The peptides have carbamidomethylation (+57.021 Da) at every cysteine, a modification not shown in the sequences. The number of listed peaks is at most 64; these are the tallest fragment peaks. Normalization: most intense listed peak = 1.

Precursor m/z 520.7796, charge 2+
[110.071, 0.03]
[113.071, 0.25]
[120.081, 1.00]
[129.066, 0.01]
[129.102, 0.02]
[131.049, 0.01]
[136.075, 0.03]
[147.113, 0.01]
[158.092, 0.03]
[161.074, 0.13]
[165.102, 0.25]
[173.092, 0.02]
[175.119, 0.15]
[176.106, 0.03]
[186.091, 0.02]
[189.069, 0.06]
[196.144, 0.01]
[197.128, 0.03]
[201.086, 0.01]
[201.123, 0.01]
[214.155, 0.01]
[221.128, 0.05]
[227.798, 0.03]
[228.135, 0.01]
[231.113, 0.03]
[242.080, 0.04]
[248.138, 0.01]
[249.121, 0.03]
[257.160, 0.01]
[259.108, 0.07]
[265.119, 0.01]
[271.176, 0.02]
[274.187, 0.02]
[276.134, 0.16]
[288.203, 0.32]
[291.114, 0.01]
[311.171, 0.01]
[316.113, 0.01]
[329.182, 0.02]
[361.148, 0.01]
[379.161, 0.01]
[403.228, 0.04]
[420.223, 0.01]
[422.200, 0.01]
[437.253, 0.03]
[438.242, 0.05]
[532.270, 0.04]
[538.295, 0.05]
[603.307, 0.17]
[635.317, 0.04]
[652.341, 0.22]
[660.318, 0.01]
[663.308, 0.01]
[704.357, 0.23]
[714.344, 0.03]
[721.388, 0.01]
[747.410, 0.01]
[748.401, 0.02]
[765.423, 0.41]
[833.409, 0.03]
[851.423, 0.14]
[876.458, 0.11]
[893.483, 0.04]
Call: FQINTYVR
Estimated confidence: almost certain, 99%
Lower-ranked matches: nothing close
PTMs: none; Elemental formula: C48H73N13O13; Calculated mass: 1039.5451 Da; Mass error: -0.4 ppm; Share of listed intensity explained: 54%; Backbone bonds with an ion: 7 of 7; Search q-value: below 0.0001; Protein: Lysosome membrane protein 2 (Scarb2, O35114); Protein positions: 383-390; Protein's organism: Mus musculus; Precursor neutral mass: 1039.545 Da
Assigned peaks: imm F = 120.081; imm Y = 136.075; y1-NH3 = 158.092; y1 = 175.119; internal IN = 228.135; a2 = 248.138; y2-NH3 = 257.160; b2-NH3 = 259.108; internal TY = 265.119; y2 = 274.187; b2 = 276.134; internal INT-H2O = 311.171; internal INT = 329.182; internal NTY-H2O = 361.148; internal NTY = 379.161; y3-NH3 = 420.223; y3 = 437.253; y7-H2O 2+ = 438.242; y4 = 538.295; y5-NH3 = 635.317; y5 = 652.341; y6-H2O = 747.410; y6-NH3 = 748.401; y6 = 765.423; y7-NH3 = 876.458; y7 = 893.483
Looks chimeric with: GMFTAEDLR (2+, m/z 520.25): b2 = 189.069; y2 = 288.203; y3 = 403.228; y4 = 532.270; y5 = 603.307; y6 = 704.357; y7 = 851.423

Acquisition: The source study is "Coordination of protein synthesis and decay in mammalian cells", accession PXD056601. The analysed material came from Mus musculus. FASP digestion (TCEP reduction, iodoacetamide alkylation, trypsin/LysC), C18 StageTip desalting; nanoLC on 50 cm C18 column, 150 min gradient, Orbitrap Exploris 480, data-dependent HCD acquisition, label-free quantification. Digest: trypsin. Spectra from Orbitrap Exploris 480, fragmentation method HCD.